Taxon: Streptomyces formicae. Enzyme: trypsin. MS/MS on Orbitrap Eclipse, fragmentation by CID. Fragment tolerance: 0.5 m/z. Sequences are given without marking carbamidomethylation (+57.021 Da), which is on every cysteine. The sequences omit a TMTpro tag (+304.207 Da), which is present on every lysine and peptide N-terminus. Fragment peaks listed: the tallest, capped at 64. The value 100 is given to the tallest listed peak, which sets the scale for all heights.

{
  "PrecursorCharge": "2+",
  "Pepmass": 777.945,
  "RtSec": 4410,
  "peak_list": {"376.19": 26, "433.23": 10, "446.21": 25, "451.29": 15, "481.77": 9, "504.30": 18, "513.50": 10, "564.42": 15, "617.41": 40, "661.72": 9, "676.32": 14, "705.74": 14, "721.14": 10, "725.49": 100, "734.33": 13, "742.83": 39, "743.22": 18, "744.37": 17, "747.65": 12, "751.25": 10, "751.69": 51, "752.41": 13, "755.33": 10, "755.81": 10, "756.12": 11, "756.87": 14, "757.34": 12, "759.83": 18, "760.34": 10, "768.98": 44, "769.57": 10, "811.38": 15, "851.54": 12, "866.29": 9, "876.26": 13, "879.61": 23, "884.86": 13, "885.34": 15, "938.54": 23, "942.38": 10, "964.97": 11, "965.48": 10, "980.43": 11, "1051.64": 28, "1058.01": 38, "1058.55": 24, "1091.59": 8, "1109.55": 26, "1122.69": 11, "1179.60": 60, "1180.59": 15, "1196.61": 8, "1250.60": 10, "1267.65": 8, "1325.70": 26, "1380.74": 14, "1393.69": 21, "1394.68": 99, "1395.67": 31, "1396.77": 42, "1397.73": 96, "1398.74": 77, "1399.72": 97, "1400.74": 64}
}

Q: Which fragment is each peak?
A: 376.19 (b1), 433.23 (b2), 446.21 (y4), 504.30 (b3), 617.41 (b4), 676.32 (y6), 752.41 (a5), 768.98 (prec-H2O(2+)), 851.54 (a6), 879.61 (b6), 938.54 (y8), 980.43 (b7), 1051.64 (y9), 1091.59 (b8-H2O), 1109.55 (b8), 1122.69 (y10), 1179.60 (y11), 1180.59 (y11 M+1), 1196.61 (b9), 1267.65 (b10), 1380.74 (b11)

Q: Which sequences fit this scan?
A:
1) AGALYVTESALR	very high

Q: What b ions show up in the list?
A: b1, b2, b3, b4, b6, b7, b8, b9, b10 and b11.

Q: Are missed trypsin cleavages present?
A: Count: 0.